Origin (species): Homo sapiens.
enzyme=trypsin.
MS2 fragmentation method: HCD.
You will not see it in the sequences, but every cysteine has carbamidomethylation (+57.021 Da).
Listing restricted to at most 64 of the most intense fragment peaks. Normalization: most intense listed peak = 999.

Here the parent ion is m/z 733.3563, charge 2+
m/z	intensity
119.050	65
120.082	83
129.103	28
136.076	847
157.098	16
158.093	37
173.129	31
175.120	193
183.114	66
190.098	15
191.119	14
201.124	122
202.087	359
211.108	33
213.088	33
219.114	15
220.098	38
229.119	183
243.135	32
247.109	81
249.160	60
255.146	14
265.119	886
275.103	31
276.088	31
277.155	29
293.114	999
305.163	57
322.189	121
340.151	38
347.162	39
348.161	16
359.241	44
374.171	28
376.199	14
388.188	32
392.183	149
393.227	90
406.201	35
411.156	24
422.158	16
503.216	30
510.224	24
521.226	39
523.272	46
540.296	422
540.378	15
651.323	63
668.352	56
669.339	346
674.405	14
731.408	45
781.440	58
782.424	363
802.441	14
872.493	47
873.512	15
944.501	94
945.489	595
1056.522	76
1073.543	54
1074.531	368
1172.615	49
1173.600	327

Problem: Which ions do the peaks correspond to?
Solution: 175.120 y1, 322.189 y2, 393.227 y3, 540.296 y4, 669.339 y5, 782.424 y6, 945.489 y7, 1074.531 y8, 1173.600 y9, 293.114 b2, 392.183 b3, 521.226 b4, 158.093 y1-NH3, 305.163 y2-NH3, 376.199 y3-NH3, 523.272 y4-NH3, 1056.522 y8-H2O, 275.103 b2-H2O, 374.171 b3-H2O, 503.216 b4-H2O, 265.119 a2, 191.119 FA-CO internal, 201.124 EV-CO internal, 211.108 EV-H2O internal, 219.114 FA internal, 229.119 EV internal, 243.135 LQ(deam) internal, 249.160 YL-CO internal, 277.155 YL internal, 388.188 EYL-H2O internal, 406.201 EYL internal, 120.082 Imm-F, 136.076 Imm-Y

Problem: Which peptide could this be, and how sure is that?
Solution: YEVEYLQ(deam)FAFR
Confidence in the match: 99%
Not ruled out: nothing close